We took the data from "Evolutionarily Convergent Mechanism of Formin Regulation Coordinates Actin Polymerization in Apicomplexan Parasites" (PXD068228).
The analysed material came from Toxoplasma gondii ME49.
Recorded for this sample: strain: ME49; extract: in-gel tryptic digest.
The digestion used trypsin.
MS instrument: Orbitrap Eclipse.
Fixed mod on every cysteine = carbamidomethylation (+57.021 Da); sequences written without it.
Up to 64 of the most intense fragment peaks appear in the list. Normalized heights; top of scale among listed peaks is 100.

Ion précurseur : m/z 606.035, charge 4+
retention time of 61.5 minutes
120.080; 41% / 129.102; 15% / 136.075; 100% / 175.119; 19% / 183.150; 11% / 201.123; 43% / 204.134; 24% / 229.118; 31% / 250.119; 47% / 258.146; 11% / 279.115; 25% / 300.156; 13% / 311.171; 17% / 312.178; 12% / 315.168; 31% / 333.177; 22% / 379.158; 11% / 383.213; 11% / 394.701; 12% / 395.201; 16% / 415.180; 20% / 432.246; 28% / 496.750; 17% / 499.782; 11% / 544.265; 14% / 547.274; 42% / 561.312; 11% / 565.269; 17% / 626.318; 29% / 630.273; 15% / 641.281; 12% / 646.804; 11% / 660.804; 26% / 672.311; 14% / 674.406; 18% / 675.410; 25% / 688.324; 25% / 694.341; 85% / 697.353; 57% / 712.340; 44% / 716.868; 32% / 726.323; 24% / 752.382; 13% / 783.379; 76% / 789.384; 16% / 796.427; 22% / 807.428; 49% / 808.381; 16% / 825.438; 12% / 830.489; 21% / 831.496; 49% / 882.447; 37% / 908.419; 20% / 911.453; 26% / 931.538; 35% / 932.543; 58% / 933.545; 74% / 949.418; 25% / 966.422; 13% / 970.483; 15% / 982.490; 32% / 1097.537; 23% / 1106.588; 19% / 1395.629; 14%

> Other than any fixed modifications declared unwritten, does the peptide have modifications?
No, none to report.

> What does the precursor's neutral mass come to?
The neutral mass is 2420.111 Da, from (m/z − 1.00728) × 4.

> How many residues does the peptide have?
Length: 20 residues.

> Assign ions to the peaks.
204.134 (y2 +GK) | 333.177 (y3 +E) | 432.246 (y4 +V) | 547.274 (y5 +D) | 694.341 (y6 +F) | 807.428 (y7 +L) | 970.483 (y8 +Y) | 672.311 (b6) | 949.418 (b8 +NY) | 660.804 (b11^2+ +KEN) | 726.323 (b12^2+ +M) | 129.102 (y1-H2O) | 315.168 (y3-H2O) | 120.080 (imm. F) | 136.075 (imm. Y)

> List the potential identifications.
#1 VSGHYQNYKENMYLFDVEGK, 99%

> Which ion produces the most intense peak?
The signal at m/z 136.075 corresponds to imm. Y, namely the immonium ion of tyrosine.